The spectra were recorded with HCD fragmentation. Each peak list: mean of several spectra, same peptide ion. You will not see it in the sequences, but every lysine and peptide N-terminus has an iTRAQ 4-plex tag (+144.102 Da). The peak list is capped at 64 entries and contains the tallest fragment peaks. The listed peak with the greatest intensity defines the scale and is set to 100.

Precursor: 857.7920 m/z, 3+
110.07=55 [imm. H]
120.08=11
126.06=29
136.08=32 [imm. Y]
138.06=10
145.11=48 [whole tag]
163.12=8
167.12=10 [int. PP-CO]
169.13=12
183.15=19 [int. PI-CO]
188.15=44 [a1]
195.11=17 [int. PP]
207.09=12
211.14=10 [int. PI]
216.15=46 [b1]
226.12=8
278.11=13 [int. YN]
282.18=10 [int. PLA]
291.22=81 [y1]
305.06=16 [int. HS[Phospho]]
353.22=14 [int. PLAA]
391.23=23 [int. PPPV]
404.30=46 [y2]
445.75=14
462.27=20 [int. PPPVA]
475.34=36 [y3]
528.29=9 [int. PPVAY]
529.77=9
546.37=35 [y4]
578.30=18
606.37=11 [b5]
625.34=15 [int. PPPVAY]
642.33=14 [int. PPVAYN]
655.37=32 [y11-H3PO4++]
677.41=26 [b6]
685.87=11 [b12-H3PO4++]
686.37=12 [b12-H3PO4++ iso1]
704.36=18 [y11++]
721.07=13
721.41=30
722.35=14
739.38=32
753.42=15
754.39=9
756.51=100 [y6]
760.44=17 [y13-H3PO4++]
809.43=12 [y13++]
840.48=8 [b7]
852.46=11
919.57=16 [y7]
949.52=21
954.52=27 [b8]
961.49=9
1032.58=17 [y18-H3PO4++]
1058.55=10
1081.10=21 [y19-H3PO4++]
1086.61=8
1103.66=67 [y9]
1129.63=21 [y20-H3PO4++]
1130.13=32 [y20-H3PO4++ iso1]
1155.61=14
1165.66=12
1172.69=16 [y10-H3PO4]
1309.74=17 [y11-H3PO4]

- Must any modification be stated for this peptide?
  Yes, it carries phosphorylation on S12.

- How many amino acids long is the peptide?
  21 amino acid residues.

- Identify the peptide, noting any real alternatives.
    APPPVAYNPIHS[Phospho]PSYPLAAIK [99%]

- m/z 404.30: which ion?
  Peak at m/z 404.30, assigned y2: the last 2 residues (IK), charge 1+.

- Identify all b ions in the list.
  b1, b5, b6, b7 and b8.

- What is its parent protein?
  Synaptopodin-2 (Synpo2, Q91YE8), residues 912 to 932.

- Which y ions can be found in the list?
  y1, y2, y3, y4, y6, y7, y9, y11 and y13.